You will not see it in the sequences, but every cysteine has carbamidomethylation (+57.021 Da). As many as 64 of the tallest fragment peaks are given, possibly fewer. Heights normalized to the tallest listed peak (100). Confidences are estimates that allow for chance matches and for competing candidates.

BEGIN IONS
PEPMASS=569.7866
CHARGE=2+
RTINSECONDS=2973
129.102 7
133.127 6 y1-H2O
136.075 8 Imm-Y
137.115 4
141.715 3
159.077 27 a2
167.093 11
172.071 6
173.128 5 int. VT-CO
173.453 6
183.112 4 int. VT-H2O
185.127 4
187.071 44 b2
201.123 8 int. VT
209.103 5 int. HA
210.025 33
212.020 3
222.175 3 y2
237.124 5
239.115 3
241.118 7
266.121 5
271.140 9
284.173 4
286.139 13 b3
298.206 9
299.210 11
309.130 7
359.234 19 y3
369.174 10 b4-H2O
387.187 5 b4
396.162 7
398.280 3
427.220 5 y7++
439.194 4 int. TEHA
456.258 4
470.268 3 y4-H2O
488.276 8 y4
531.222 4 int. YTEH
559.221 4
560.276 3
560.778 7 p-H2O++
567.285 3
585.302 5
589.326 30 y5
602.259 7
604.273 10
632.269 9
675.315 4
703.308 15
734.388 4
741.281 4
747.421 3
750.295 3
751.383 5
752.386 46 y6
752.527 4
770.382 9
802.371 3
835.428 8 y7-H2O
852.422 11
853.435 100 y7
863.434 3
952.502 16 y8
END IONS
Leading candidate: DAVTYTEHAK[Label:2H(4)]
Est. probability: 0.99
Competing matches: n/a
Modifications: a SILAC label on K10
Formula: C49H71[2H]4N13O18
Calculated mass: 1137.5604 Da
Precursor error: -1.5 ppm
Bonds covered: 7 of 9
From protein: Histone H4 (H4C1, P62805)
Precursor neutral mass: 1137.559 Da

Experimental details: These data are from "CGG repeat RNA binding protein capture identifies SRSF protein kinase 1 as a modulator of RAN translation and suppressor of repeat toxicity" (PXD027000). The specimen is from Homo sapiens. Sample conditions: strain: HEK293T; material: cells; extract: FLAG pull-down of PP7-tagged RNA. The protease used was trypsin. MS instrument: Orbitrap Fusion | fragmentation: HCD.